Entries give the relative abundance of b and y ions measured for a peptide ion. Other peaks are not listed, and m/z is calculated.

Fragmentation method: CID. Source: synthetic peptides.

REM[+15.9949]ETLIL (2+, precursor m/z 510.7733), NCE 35
245.186 (7) <y2>; 388.684 (15) <b6++>; 445.226 (100) <b7++>; 663.277 (1) <b5>; 776.361 (35) <b6>;
889.445 (16) <b7>

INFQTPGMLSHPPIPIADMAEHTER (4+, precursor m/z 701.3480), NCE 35
228.134 (6) <b2>; 330.143 (1) <y8+++>; 375.203 (5) <b3>; 437.198 (1) <y7++>; 503.261 (2) <b4>;
526.264 (5) <y14+++>; 542.268 (2) <y4>; 571.951 (2) <y15+++>; 586.772 (2) <y10++>; 600.961 (1) <y16+++>;
604.309 (4) <b5>; 635.298 (3) <y11++>; 638.656 (4) <y17+++>; 671.311 (2) <y5>; 682.336 (1) <y18+++>;
740.367 (1) <y13++>; 742.348 (1) <y6>; 788.893 (13) <y14++>; 810.063 (22) <y22+++>; 857.422 (2) <y15++>;
859.086 (100) <y23+++>; 897.100 (10) <y24+++>; 900.939 (7) <y16++>; 957.481 (1) <y17++>; 965.498 (2) <b18++>;
1100.038 (11) <y20++>; 1150.562 (4) <y21++>

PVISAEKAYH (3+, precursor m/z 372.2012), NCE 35
156.077 (7) <y1>; 197.128 (9) <b2>; 259.640 (5) <y4++>; 310.213 (2) <b3>; 319.140 (2) <y2>;
359.680 (4) <y6++>; 363.213 (2) <b7++>; 390.177 (10) <y3>; 397.245 (1) <b4>; 398.732 (1) <b8++>;
403.196 (19) <y7++>; 459.738 (100) <y8++>; 468.282 (2) <b5>; 509.272 (27) <y9++>; 518.272 (5) <y4>;
597.324 (2) <b6>; 647.315 (2) <y5>; 718.352 (4) <y6>; 805.384 (8) <y7>

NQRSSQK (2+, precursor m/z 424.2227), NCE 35
147.113 (30) <y1>; 225.121 (4) <y4++>; 243.109 (19) <b2>; 275.171 (11) <y2>; 287.141 (4) <b5++>;
303.172 (6) <y5++>; 351.170 (11) <b6++>; 362.203 (11) <y3>; 367.201 (57) <y6++>; 399.210 (30) <b3>;
449.235 (13) <y4>; 486.242 (13) <b4>; 573.274 (28) <b5>; 605.337 (26) <y5>; 701.333 (100) <b6>;
733.395 (9) <y6>

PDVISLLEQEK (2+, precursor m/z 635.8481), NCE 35
213.087 (20) <b2>; 276.155 (2) <y2>; 312.155 (39) <b3>; 404.214 (7) <y3>; 425.239 (20) <b4>;
512.271 (8) <b5>; 533.257 (29) <y4>; 625.356 (8) <b6>; 646.341 (29) <y5>; 738.440 (13) <b7>;
759.425 (22) <y6>; 846.457 (100) <y7>; 867.482 (7) <b8>; 959.541 (42) <y8>; 995.541 (3) <b9>;
1058.609 (23) <y9>; 1124.583 (7) <b10>; 1173.636 (6) <y10>

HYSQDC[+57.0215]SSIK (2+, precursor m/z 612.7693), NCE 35
260.197 (3) <y2>; 301.130 (58) <b2>; 347.229 (2) <y3>; 388.162 (2) <b3>; 396.142 (1) <b6++>;
434.261 (3) <y4>; 439.659 (4) <b7++>; 516.220 (3) <b4>; 544.240 (10) <y9++>; 594.292 (43) <y5>;
631.247 (24) <b5>; 709.319 (8) <y6>; 791.278 (4) <b6>; 837.377 (18) <y7>; 878.310 (2) <b7>;
924.409 (100) <y8>; 965.342 (7) <b8>; 1078.426 (11) <b9>; 1087.472 (47) <y9>

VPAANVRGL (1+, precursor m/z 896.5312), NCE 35
268.166 (2) <b3>; 339.203 (5) <b4>; 345.224 (6) <y3>; 444.293 (9) <y4>; 453.246 (34) <b5>;
552.314 (25) <b6>; 558.336 (4) <y5>; 629.373 (13) <y6>; 700.410 (17) <y7>; 708.415 (100) <b7>;
765.437 (23) <b8>; 797.463 (7) <y8>

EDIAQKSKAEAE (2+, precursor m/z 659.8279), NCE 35
219.098 (7) <y2>; 245.077 (10) <b2>; 348.140 (2) <y3>; 358.161 (10) <b3>; 381.703 (1) <y7++>;
419.177 (5) <y4>; 429.198 (6) <b4>; 445.733 (1) <y8++>; 481.251 (16) <y9++>; 486.261 (2) <b9++>;
537.793 (100) <y10++>; 547.272 (9) <y5>; 550.783 (19) <b10++>; 557.257 (8) <b5>; 586.301 (29) <b11++>;
595.307 (14) <y11++>; 634.304 (29) <y6>; 685.352 (2) <b6>; 762.399 (40) <y7>; 772.384 (6) <b7>;
890.458 (12) <y8>; 900.479 (11) <b8>; 961.495 (28) <y9>; 971.516 (9) <b9>; 1074.579 (2) <y10>;
1100.558 (11) <b10>; 1171.595 (2) <b11>

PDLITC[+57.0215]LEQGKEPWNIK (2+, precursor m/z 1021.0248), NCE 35
326.171 (9) <b3>; 374.240 (6) <y3>; 439.255 (7) <b4>; 486.269 (3) <y8++>; 540.303 (2) <b5>;
550.298 (5) <y9++>; 560.319 (11) <y4>; 614.820 (3) <y10++>; 628.321 (5) <b11++>; 657.372 (94) <y5>;
671.362 (4) <y11++>; 692.842 (4) <b12++>; 700.333 (12) <b6>; 741.369 (4) <b13++>; 751.377 (10) <y12++>;
786.414 (29) <y6>; 801.901 (20) <y13++>; 813.417 (13) <b7>; 834.409 (6) <b14++>; 858.443 (13) <y14++>;
891.430 (33) <b15++>; 914.509 (69) <y7>; 914.985 (29) <y15++>; 942.460 (21) <b8>; 947.972 (58) <b16++>;
971.531 (53) <y8>; 972.498 (21) <y16++>; 1070.519 (20) <b9>; 1099.589 (14) <y9>; 1127.540 (9) <b10>;
1228.632 (32) <y10>; 1255.635 (31) <b11>; 1341.716 (21) <y11>; 1384.678 (100) <b12>; 1481.730 (6) <b13>;
1501.747 (23) <y12>; 1602.794 (36) <y13>; 1667.810 (9) <b14>; 1781.853 (9) <b15>; 1894.937 (2) <b16>

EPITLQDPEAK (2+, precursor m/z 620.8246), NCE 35
218.150 (4) <y2>; 227.103 (1) <b2>; 347.193 (1) <y3>; 400.711 (2) <y7++>; 441.234 (1) <b4>;
444.245 (39) <y4>; 451.235 (9) <y8++>; 507.777 (22) <y9++>; 554.318 (3) <b5>; 556.303 (4) <y10++>;
559.272 (58) <y5>; 687.331 (100) <y6>; 797.404 (10) <b7>; 800.415 (32) <y7>; 901.463 (35) <y8>;
1014.547 (4) <y9>; 1023.499 (3) <b9>; 1094.536 (2) <b10>

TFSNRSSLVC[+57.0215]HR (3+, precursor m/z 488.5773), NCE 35
249.123 (6) <b2>; 286.142 (3) <y4++>; 312.178 (2) <y2>; 429.716 (1) <y7++>; 447.227 (2) <b8++>;
472.209 (12) <y3>; 564.788 (2) <y9++>; 571.277 (6) <y4>; 608.304 (100) <y10++>; 645.306 (2) <b11++>;
681.838 (7) <y11++>; 684.361 (2) <y5>; 780.363 (1) <b7>; 893.448 (2) <b8>

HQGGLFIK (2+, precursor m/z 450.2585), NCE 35
147.113 (9) <y1>; 260.197 (7) <y2>; 266.125 (28) <b2>; 381.729 (3) <y7++>; 407.265 (5) <y3>;
493.252 (7) <b5>; 577.371 (4) <y5>; 634.392 (100) <y6>; 640.320 (35) <b6>; 753.404 (43) <b7>;
762.451 (55) <y7>

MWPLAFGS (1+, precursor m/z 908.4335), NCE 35
318.127 (1) <b2>; 415.180 (3) <b3>; 494.261 (2) <y5>; 528.264 (5) <b4>; 591.314 (100) <y6>;
599.301 (26) <b5>; 746.369 (80) <b6>; 777.393 (2) <y7>; 803.391 (72) <b7>

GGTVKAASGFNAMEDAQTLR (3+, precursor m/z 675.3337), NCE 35
257.653 (1) <b6++>; 288.203 (19) <y2>; 315.166 (6) <b4>; 352.190 (1) <y6++>; 389.251 (45) <y3>;
416.712 (4) <y7++>; 438.732 (8) <b10++>; 443.261 (7) <b5>; 482.232 (27) <y8++>; 495.754 (27) <b11++>;
514.298 (8) <b6>; 517.309 (57) <y4>; 531.272 (100) <b12++>; 574.772 (8) <y10++>; 585.336 (14) <b7>;
588.346 (36) <y5>; 596.793 (47) <b13++>; 648.306 (55) <y11++>; 661.314 (63) <b14++>; 703.373 (55) <y6>;
718.827 (25) <b15++>; 720.333 (7) <y13++>; 729.389 (5) <b9>; 754.346 (41) <b16++>; 755.851 (6) <y14++>;
791.370 (3) <y15++>; 818.375 (42) <b17++>; 832.416 (78) <y7>; 855.417 (3) <y16++>; 868.899 (15) <b18++>;
876.457 (13) <b10>; 904.952 (6) <y17++>; 925.441 (38) <b19++>; 955.475 (6) <y18++>; 963.456 (47) <y8>;
990.500 (10) <b11>; 1034.494 (8) <y9>; 1061.537 (19) <b12>; 1148.536 (5) <y10>; 1192.578 (4) <b13>